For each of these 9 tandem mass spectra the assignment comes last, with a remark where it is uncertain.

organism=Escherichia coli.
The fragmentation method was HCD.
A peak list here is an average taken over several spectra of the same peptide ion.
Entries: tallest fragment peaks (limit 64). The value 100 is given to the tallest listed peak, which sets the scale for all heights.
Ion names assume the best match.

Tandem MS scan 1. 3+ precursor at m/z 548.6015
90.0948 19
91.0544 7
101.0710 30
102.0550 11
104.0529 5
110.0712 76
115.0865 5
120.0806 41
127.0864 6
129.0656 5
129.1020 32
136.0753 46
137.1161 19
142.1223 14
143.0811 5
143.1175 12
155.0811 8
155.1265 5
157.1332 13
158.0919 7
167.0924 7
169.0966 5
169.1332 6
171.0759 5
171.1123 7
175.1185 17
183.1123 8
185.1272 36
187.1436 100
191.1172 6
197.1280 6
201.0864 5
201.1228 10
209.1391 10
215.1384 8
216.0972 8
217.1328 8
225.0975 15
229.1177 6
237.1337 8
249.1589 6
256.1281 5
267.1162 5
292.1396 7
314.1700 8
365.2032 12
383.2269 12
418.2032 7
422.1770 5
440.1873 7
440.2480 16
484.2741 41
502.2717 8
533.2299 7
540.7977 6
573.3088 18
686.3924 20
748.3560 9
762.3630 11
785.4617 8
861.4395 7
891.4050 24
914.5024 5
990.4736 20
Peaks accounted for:
Imm-E: 102.0550
Imm-H: 110.0712
Imm-Y: 136.0753
y3-H2O^2: 183.1123
y1: 185.1272
a2: 187.1436
b2-H2O: 197.1280
int VE-CO: 201.1228
int HV-CO: 209.1391
b2: 215.1384
int NT: 216.0972
int SH: 225.0975
int VE: 229.1177
int HV: 237.1337
y3: 383.2269
int NTSH: 440.1873
y4: 484.2741
y6: 762.3630
y7: 891.4050
y8: 990.4736
Candidate: TINTSHVEYDTPTR(+10) (prob. 0.99)

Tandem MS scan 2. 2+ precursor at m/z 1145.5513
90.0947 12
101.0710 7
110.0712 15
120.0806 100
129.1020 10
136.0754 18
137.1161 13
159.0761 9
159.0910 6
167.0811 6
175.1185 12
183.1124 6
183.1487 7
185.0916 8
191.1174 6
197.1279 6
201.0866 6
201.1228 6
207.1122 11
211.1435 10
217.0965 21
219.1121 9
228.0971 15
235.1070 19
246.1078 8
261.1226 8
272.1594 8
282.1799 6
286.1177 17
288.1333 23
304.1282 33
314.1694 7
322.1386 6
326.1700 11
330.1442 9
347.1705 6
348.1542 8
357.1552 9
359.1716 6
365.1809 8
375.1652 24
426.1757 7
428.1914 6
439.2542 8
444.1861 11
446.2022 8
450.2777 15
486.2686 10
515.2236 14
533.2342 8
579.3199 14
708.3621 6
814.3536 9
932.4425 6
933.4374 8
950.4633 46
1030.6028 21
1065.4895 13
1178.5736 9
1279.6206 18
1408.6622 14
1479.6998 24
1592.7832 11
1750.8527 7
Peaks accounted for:
Imm-Q: 101.0710
Imm-F: 120.0806
y1-H2O: 137.1161
int SA: 159.0761
int AF-CO: 191.1174
int AE: 201.0866
a2: 207.1122
b2-H2O: 217.0965
int AF: 219.1121
int SSA-H2O: 228.0971
b2: 235.1070
int SSA: 246.1078
int SAL: 272.1594
b3-H2O: 304.1282
int LAE: 314.1694
b3: 322.1386
b4-H2O: 375.1652
y3: 450.2777
y4: 579.3199
y5: 708.3621
y7-NH3: 933.4374
y7: 950.4633
y8: 1065.4895
y9: 1178.5736
y10: 1279.6206
y11: 1408.6622
y12: 1479.6998
y13: 1592.7832
y15: 1750.8527
Candidate: FSSAFSALAETLDNQEER(+10)EK(+8) (prob. 0.99)

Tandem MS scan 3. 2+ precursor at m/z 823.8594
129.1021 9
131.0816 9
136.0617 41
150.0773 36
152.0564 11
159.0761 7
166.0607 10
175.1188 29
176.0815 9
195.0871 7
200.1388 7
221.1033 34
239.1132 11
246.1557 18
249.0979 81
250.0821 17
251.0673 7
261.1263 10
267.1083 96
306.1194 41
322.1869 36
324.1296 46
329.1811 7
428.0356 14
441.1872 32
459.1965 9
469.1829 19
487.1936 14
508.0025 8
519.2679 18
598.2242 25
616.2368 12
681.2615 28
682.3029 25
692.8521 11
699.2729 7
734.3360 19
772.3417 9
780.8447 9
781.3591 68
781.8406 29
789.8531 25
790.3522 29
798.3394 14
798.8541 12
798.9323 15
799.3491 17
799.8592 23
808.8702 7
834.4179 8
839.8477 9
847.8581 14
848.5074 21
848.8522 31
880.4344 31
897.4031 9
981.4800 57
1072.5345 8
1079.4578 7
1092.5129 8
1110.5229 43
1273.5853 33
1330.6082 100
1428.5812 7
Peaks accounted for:
y1: 175.1188
a2: 239.1132
b2-H2O: 249.0979
b2: 267.1083
b3-H2O: 306.1194
y2: 322.1869
b3: 324.1296
a4: 459.1965
b4-H2O: 469.1829
b4: 487.1936
b5-H2O: 598.2242
b5: 616.2368
b6-H2O: 699.2729
b7-H2O: 798.3394
b8-H2O: 897.4031
Candidate: EHGYETVVM(diox)GAS(diox)FR (prob. 0.90)

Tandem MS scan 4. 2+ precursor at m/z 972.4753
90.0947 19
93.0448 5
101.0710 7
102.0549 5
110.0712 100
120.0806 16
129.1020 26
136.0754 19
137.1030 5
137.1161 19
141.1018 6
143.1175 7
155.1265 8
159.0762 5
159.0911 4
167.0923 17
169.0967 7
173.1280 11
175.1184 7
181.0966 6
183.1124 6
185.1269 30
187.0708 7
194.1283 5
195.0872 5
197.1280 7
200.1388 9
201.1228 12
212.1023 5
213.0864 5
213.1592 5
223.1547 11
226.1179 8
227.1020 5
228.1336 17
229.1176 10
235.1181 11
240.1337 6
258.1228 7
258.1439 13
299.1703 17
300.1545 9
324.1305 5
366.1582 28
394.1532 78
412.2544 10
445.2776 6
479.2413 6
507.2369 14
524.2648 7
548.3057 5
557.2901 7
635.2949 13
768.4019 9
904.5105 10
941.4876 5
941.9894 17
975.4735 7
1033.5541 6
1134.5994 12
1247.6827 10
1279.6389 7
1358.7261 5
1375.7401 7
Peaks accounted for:
Imm-Q: 101.0710
Imm-E: 102.0549
Imm-H: 110.0712
Imm-F: 120.0806
int GHE: 324.1305
a3: 366.1582
b3: 394.1532
a4: 479.2413
b4: 507.2369
b5: 635.2949
Candidate: C(pyrocam)LHLQLTEK(pyrocam)GHEFLR(pyrocam) (prob. 0.60)

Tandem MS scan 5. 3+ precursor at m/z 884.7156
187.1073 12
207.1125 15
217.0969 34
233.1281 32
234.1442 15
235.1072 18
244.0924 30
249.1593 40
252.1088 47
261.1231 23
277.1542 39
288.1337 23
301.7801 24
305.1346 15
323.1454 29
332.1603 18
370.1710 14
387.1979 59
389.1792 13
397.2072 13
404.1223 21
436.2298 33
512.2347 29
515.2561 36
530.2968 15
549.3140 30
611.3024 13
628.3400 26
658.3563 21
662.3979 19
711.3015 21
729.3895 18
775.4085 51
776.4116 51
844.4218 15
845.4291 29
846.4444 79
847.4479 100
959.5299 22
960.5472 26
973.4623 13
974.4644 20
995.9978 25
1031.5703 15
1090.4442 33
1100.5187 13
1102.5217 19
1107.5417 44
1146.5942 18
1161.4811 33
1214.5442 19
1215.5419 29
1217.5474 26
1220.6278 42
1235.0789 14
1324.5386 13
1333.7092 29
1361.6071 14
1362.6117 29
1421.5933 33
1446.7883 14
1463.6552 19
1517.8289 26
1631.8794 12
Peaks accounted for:
y2: 234.1442
y3: 397.2072
y4: 512.2347
y5: 611.3024
b12-H2O^2: 711.3015
b12-H2O: 1421.5933
Candidate: DGDRFS(ph)KFSATFDDQMLVDYSK (prob. 0.25) / DGDRFSKFSAT(ph)FDDQMLVDYSK (prob. 0.20) / DGDRFSKFS(ph)ATFDDQMLVDYSK (prob. 0.15)
The peaks do not settle the modification site.

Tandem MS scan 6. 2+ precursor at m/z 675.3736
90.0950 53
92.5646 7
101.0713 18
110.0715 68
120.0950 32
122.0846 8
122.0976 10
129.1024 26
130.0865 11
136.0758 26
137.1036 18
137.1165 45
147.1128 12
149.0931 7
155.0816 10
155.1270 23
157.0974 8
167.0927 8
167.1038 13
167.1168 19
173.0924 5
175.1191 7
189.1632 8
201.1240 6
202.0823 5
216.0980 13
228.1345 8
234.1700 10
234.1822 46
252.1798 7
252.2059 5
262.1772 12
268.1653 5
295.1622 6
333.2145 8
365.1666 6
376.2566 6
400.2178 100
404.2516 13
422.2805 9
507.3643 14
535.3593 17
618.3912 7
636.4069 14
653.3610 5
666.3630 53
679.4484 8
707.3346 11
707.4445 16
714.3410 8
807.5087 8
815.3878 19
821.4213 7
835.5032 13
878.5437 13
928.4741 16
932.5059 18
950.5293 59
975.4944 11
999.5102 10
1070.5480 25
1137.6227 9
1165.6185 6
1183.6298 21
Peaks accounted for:
Imm-Q: 101.0713
y1-H2O: 167.1168
a2: 252.2059
y3: 400.2178
a5: 507.3643
b5: 535.3593
b6-H2O: 618.3912
b6: 636.4069
parent-H2O^2: 666.3630
a7: 679.4484
b7: 707.4445
y6: 714.3410
a8: 807.5087
y7: 815.3878
b8: 835.5032
y8: 928.4741
b9: 950.5293
y9: 999.5102
y10: 1070.5480
a11: 1137.6227
b11: 1165.6185
y11: 1183.6298
Candidate: R(+10)LAAITAQDSQR(+10) (prob. 0.99)

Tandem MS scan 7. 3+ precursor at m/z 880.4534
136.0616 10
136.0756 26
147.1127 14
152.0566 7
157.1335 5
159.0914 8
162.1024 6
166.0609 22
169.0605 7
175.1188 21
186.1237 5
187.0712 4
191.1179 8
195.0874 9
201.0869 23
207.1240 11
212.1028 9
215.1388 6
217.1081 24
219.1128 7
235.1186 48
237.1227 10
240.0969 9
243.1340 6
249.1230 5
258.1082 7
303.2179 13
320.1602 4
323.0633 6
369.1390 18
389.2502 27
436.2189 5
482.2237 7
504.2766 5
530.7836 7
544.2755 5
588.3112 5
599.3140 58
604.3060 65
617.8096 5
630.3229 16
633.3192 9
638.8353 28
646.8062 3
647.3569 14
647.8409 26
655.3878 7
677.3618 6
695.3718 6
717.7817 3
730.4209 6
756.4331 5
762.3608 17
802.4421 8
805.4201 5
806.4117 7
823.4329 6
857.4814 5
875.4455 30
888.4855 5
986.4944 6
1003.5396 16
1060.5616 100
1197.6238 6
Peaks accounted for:
y1: 175.1188
y3-H2O^2: 186.1237
int HG: 195.0874
int PH-CO: 207.1240
int TL: 215.1388
int PH: 235.1186
int LE: 243.1340
y3: 389.2502
y4: 504.2766
y9^2: 530.7836
y10^2: 599.3140
y5: 633.3192
y11-H2O^2: 638.8353
y11^2: 647.8409
y12-H2O^2: 695.3718
y6: 762.3608
y7: 875.4455
y8: 1003.5396
y9: 1060.5616
y10: 1197.6238
Candidate: EKM(ox)GSTGIGNGIAIPHGKLEEDTLR (prob. 0.90)

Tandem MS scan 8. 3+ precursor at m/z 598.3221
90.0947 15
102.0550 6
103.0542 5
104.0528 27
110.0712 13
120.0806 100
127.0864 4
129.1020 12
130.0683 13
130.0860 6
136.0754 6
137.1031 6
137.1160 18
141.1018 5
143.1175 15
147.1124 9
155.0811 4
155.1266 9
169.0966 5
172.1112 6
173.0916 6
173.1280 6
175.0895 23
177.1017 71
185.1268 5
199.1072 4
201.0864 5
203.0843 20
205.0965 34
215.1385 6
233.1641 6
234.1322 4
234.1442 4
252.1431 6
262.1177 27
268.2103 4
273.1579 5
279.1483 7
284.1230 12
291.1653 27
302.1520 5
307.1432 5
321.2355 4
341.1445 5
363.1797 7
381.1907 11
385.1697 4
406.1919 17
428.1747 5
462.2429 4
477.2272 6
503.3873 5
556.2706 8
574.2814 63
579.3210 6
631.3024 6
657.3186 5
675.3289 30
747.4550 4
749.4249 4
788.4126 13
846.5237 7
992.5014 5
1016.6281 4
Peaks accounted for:
Imm-E: 102.0550
Imm-M: 104.0528
y1-H2O: 137.1160
y1: 155.1266
a2: 175.0895
b2: 203.0843
y2: 268.2103
b3: 302.1520
y4: 503.3873
y6: 747.4550
y7: 846.5237
y9: 1016.6281
Candidate: MAVAESGMGIVEDK(+8)VIK(+8) (prob. 0.90)

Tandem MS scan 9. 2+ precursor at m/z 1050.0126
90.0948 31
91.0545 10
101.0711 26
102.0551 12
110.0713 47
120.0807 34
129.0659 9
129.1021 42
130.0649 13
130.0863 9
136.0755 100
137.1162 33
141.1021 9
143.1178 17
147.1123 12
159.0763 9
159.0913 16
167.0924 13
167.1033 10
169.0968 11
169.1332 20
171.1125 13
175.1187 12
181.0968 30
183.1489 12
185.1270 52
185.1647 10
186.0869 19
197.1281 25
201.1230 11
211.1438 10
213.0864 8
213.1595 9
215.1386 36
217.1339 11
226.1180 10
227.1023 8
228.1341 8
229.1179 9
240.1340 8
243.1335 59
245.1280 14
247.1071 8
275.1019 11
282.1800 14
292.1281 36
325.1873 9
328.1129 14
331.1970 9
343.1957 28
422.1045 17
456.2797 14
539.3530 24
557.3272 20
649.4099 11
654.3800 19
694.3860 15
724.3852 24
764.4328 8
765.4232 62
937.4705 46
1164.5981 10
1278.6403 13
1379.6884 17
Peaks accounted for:
Imm-Q: 101.0711
Imm-E: 102.0551
Imm-H: 110.0713
Imm-Y: 136.0755
int IG-CO: 143.1178
int GT: 159.0763
Imm-W: 159.0913
int IG: 171.1125
y1: 185.1270
a2: 215.1386
int NI: 228.1341
b2: 243.1335
int YQ: 292.1281
y3-H2O: 325.1873
y3: 343.1957
y4: 456.2797
y5: 557.3272
y6: 694.3860
y7: 765.4232
y9: 937.4705
y11: 1164.5981
y12: 1278.6403
y13: 1379.6884
Candidate: LEYQWTNNIGDAHTIGTR(+10) (prob. 0.99)